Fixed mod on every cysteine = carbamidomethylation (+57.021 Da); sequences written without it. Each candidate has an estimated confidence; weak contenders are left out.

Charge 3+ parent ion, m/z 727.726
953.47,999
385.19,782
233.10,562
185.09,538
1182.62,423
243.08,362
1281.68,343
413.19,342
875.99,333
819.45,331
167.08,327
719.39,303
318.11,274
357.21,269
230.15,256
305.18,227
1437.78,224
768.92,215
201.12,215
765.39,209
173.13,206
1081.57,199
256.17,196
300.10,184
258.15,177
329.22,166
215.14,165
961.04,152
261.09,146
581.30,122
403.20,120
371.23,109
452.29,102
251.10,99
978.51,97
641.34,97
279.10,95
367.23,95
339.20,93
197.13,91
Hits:
1. EMGILTVGVVTKPFQFEGTK 0.99
PTMs: none
Chemical formula: C100H161N23O29S
Monoisotopic mass: 2180.1551 Da
Share of listed intensity explained: 75%
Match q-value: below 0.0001
Measured neutral mass: 2180.156 Da
Annotated peaks: 173.13 (internal TV-CO) | 197.13 (internal LT-H2O) | 201.12 (internal TV) | 215.14 (internal LT) | 230.15 (y2-H2O+) | 233.10 (a2+) | 243.08 (b2-H2O+) | 256.17 (internal VGV) | 258.15 (internal TVG) | 261.09 (b2+) | 300.10 (b3-H2O+) | 305.18 (y3+) | 318.11 (b3+) | 329.22 (internal VTK) | 357.21 (internal TVGV) | 371.23 (internal LTVG) | 413.19 (b4-H2O+) | 581.30 (y5+) | 641.34 (y11++) | 719.39 (y13++) | 768.92 (y14++) | 819.45 (y15++) | 875.99 (y16++) | 953.47 (y8+) | 961.04 (y18++) | 1081.57 (y9+) | 1182.62 (y10+) | 1281.68 (y11+) | 1437.78 (y13+)

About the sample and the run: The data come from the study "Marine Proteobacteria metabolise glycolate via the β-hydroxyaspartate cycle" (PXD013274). The sample is from Paracoccus denitrificans PD1222. Conditions of this sample: strain: PD1222; material: cells; time: mid-exponential phase; extract: SDS lysate, tryptic peptides (SP3). Proteolysis: trypsin. MS instrument: Q Exactive.